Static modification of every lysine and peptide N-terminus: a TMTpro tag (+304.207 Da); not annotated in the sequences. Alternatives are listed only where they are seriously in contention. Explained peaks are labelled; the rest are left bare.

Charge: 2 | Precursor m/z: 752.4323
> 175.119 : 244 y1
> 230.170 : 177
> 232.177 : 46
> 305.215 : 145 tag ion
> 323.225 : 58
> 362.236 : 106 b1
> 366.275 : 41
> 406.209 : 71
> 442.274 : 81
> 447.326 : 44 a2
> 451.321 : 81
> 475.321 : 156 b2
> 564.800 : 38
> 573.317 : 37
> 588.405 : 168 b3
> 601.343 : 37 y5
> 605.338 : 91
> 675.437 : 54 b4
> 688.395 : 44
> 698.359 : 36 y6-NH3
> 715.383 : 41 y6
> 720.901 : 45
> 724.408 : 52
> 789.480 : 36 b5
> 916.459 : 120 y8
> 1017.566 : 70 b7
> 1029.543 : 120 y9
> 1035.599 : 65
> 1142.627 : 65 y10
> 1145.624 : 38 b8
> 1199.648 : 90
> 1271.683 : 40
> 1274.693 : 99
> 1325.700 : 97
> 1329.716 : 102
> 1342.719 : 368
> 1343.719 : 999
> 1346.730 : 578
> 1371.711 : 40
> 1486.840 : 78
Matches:
1. GLLSNNNQALR: 99%
Chemical formula: C57[13C]7H111N19[15N]2O20 | Monoisotopic mass: 1502.8490 Da | Mass error: +0.7 ppm | Matched intensity: 30% | Backbone bonds with an ion: 9 of 10 | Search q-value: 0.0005 | Protein's organism: Mus musculus | Precursor neutral mass: 1502.850 Da

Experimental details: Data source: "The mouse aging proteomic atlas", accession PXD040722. Organism: Mus musculus. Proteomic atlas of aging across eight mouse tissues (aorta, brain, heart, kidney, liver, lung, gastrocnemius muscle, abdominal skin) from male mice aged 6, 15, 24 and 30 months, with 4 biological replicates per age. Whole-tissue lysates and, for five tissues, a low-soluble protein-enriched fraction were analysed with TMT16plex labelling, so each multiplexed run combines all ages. Sample details: strain: C57BL/6J; genotype: wild type; mixed in run: ages 6, 15, 24 and 30 months. Protein digestion was performed with trypsin. The peptides were measured on Orbitrap Fusion Lumos.